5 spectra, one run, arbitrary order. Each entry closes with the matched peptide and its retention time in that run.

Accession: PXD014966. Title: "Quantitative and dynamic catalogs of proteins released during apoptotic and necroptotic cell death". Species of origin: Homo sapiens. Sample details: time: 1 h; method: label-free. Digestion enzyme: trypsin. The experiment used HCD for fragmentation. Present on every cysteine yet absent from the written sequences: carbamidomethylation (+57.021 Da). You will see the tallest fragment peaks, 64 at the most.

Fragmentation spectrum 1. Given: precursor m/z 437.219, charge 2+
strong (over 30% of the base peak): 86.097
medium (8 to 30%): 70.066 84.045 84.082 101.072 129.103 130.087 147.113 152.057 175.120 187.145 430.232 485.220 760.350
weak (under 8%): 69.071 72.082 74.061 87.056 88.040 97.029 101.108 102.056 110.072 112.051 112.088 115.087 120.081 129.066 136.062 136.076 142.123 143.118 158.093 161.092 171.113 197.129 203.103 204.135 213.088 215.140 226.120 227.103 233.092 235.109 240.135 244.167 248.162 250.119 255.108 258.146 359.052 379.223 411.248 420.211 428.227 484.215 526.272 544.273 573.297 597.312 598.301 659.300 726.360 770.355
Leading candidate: ITDNPEGK (0.99)
Fragment annotation: P immonium 70.066; T immonium 74.061; E-H2O immonium 84.045; K-NH3 immonium 84.082; L/I immonium 86.097; N immonium 87.056; D immonium 88.040; K immonium 101.108; E immonium 102.056; y(1)-H2O 129.103; y(1)-NH3 130.087; y(1) 147.113; a(2) 187.145; b(2)-H2O 197.129; y(2) 204.135; b(2) 215.140; internal PE 227.103; y(4) 430.232; y(5) 544.273; y(6) 659.300; y(7) 760.350
RT: 12.0 min

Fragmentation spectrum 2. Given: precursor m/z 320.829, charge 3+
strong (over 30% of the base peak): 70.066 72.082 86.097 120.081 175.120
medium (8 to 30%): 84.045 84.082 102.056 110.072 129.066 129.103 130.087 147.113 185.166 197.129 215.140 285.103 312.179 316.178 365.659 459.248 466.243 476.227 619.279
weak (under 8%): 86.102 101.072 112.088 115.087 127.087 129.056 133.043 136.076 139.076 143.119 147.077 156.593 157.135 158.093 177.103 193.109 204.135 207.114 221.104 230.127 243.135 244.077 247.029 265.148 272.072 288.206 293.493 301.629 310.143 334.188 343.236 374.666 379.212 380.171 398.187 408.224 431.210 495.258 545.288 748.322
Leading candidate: VLECFHR (0.99)
Fragment annotation: V immonium 72.082; E-H2O immonium 84.045; L/I immonium 86.097; E immonium 102.056; H immonium 110.072; R-NH3 immonium 112.088; F immonium 120.081; C(cam) immonium 133.043; y(2)²⁺ 156.593; y(1)-NH3 158.093; y(1) 175.120; a(2) 185.166; internal LE-CO 215.140; y(3)²⁺ 230.127; internal LE 243.135; y(4)-NH3²⁺ 301.629; y(4)²⁺ 310.143; y(2) 312.179; y(5)-H2O²⁺ 365.659; y(5)²⁺ 374.666; y(6)²⁺ 431.210; y(3) 459.248; y(4) 619.279; y(5) 748.322
RT: 27.3 min

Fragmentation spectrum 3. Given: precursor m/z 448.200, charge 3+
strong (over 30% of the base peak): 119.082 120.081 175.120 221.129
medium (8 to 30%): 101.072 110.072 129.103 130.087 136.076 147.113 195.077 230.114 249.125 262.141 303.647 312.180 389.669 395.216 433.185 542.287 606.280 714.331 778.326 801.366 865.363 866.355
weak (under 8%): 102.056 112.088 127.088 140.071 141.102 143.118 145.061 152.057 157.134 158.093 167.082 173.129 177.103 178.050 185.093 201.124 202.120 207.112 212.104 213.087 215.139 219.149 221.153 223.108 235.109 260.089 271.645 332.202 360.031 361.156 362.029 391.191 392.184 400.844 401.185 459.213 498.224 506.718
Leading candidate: TQTFSGDFM[Oxidation]HR (0.99)
Fragment annotation: Q immonium 101.072; H immonium 110.072; R-NH3 immonium 112.088; F immonium 120.081; internal SG 145.061; y(1)-NH3 158.093; y(1) 175.120; a(2) 202.120; internal FS-CO 207.112; b(2)-H2O 212.104; b(2)-NH3 213.087; internal TF-CO 221.129; b(2) 230.114; internal FS 235.109; internal TF 249.125; internal SGD 260.089; y(4)-CH4SO²⁺ 271.645; y(4)²⁺ 303.647; y(2) 312.180; y(5)²⁺ 361.156; y(6)²⁺ 389.669; y(3)-CH4SO 395.216; y(7)-CH4SO²⁺ 401.185; y(7)²⁺ 433.185; y(3) 459.213; y(8)²⁺ 506.718; y(4)-CH4SO 542.287; y(4) 606.280; y(6)-CH4SO 714.331; y(6) 778.326; y(7)-CH4SO 801.366; y(7) 865.363; b(8)-H2O 866.355
RT: 31.1 min

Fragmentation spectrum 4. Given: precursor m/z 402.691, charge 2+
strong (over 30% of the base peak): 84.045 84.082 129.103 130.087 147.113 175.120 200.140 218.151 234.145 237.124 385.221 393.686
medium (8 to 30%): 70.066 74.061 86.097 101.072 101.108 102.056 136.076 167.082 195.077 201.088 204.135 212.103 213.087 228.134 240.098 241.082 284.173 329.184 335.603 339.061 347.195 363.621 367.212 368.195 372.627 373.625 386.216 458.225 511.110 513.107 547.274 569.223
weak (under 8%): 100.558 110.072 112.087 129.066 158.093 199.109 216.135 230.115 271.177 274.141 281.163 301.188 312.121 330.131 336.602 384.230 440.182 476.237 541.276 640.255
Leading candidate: QEAEEAK (0.99)
Fragment annotation: E-H2O immonium 84.045; K-NH3 immonium 84.082; a(1) 101.072; K immonium 101.108; E immonium 102.056; y(1)-H2O 129.103; y(1)-NH3 130.087; y(1) 147.113; y(2)-H2O 200.140; y(2) 218.151; a(2) 230.115; b(2)-H2O 240.098; b(2)-NH3 241.082; y(5)²⁺ 274.141; b(3)-NH3 312.121; y(3)-H2O 329.184; internal EAE 330.131; y(3) 347.195; precursor-H2O²⁺ 393.686; b(4)-H2O 440.182; y(4)-H2O 458.225; y(4) 476.237; y(5) 547.274; b(5)-H2O 569.223; b(6)-H2O 640.255
RT: 1.1 min

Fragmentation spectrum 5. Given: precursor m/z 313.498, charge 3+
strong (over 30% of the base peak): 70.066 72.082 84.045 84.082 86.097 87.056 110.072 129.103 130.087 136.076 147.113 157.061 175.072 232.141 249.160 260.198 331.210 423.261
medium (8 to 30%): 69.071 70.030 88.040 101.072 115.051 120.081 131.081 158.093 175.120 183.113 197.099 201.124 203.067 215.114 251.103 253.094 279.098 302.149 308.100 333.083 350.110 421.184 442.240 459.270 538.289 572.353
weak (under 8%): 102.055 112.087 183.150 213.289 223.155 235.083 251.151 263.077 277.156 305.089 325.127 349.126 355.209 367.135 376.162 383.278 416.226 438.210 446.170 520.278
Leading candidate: NDHIQVGR (0.99)
Fragment annotation: V immonium 72.082; Q-NH3 immonium 84.045; L/I immonium 86.097; a(1) 87.056; D immonium 88.040; Q immonium 101.072; H immonium 110.072; R-NH3 immonium 112.087; y(1)-NH3 158.093; y(1) 175.120; y(2)-NH3 215.114; y(2) 232.141; y(3) 331.210; b(3)-H2O 349.126; b(3)-NH3 350.110; y(6)²⁺ 355.209; b(3) 367.135; y(4)-NH3 442.240; y(4) 459.270; y(5) 572.353
RT: 14.4 min